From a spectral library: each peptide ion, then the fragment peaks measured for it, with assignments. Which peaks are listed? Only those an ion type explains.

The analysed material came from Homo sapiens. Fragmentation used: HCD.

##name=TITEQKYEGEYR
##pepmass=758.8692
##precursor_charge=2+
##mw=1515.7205
#m/z,Intensity [%],ion
158.093,16,y1-NH3
175.119,74,y1
187.145,100,a2
213.087,10,int TE-H2O
215.140,29,b2
231.098,15,int TE
298.178,13,b3-H2O
316.185,9,b3
338.183,95,y2
359.158,9,int TEQ
524.246,59,y4
528.248,12,y8-NH3++
651.806,17,y10++
653.289,15,y5
816.354,100,y6
944.448,59,y7
1055.494,14,y8-NH3
1072.513,42,y8
1302.591,57,y10
Probability: 99%